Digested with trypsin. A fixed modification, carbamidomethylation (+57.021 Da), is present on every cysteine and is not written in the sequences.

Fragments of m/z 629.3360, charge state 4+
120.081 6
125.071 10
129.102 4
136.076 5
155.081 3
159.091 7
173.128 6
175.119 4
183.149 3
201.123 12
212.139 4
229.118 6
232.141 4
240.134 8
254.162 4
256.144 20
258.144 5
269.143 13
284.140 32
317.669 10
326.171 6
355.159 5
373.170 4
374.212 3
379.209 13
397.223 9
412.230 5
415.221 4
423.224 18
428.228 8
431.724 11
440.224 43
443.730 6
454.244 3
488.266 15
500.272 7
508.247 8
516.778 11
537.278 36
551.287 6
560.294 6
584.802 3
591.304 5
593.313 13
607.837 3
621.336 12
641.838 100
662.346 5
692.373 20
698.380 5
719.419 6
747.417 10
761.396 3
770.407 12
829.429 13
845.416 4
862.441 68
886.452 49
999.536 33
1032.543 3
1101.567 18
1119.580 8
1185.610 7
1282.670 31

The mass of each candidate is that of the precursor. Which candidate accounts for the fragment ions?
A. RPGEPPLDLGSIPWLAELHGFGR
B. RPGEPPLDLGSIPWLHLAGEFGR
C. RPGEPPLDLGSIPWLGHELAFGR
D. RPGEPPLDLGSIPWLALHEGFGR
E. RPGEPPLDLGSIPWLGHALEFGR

RPGEPPLDLGSIPWLGHALEFGR, listed as E.

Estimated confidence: 0.99
Identified fragments: 120.081 Imm-F, 155.081 PG internal, 159.091 Imm-W, 173.128 SI-CO internal, 175.119 y1, 201.123 SI internal, 229.118 LD internal, 232.141 y2, 240.134 LGS-H2O internal, 254.162 b2, 256.144 PW-CO internal, 258.144 LGS internal, 269.143 b5 2+, 284.140 PW internal, 317.669 b6 2+, 326.171 PLD internal, 373.170 DLGS internal, 374.212 b7 2+, 379.209 y3, 397.223 IPW internal, 412.230 a4, 415.221 y7 2+, 423.224 PPLD internal, 428.228 y11 3+, 431.724 b8 2+, 440.224 b4, 443.730 y8 2+, 454.244 PWLG internal, 488.266 b9 2+, 500.272 y9 2+, 508.247 y4, 516.778 b10 2+, 537.278 b5, 551.287 b11-H2O 2+, 560.294 b11 2+, 584.802 y10-NH3 2+, 591.304 PWLGH internal, 593.313 y10 2+, 621.336 y5, 641.838 y11 2+, 692.373 y6, 698.380 y12 2+, 719.419 a7, 747.417 b7, 761.396 y14-H2O 2+, 770.407 y14 2+, 829.429 y7, 845.416 b8-NH3, 862.441 b8, 886.452 y8, 999.536 y9, 1032.543 b10, 1101.567 b11-H2O, 1119.580 b11, 1185.610 y10, 1282.670 y11